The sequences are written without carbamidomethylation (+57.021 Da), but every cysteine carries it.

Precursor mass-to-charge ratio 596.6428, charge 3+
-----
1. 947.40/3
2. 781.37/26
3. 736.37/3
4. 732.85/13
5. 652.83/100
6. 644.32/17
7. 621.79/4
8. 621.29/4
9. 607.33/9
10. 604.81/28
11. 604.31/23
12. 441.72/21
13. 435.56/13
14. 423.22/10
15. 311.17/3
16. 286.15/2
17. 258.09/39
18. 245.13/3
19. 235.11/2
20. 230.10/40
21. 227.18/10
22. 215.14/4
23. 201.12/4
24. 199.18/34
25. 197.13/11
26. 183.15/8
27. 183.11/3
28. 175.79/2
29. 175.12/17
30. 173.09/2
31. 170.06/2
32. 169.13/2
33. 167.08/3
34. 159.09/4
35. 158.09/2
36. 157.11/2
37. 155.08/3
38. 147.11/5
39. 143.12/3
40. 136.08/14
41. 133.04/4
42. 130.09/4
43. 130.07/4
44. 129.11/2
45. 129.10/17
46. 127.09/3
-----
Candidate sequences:
#1 LLPCPPLDFFRPCR, 90%
Elemental formula: C82H126N22O19S2
Theoretical neutral mass: 1786.9011 Da
Share of listed intensity explained: 73%
Cleavages seen: 6 of 13
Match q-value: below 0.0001
Source protein: Nucleolar protein 6 (Nol6, Q8R5K4)
Protein's organism: Mus musculus
Order taken from the database: P6-D8, F9-C13
Peak annotations:
- 133.04: imm. C(cam)
- 157.11: y1-H2O
- 158.09: y1-NH3
- 175.12: y1
- 199.18: a2
- 227.18: b2
- 230.10: int(PC-CO)
- 258.09: int(PC)
- 423.22: int(PPLD)
- 441.72: y6²⁺
- 604.31: y9²⁺
- 604.81: y9²⁺ 13C
- 644.32: y10-NH3²⁺
- 652.83: y10²⁺
- 732.85: y11²⁺
- 781.37: y12²⁺

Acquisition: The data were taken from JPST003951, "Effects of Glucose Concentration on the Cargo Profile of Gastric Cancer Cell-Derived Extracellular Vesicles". The analysed material came from Mus musculus. Sample details: strain: GAN-KP gastric cancer cells; material: extracellular vesicles from conditioned medium. Digest: trypsin. These spectra were measured on Q Exactive.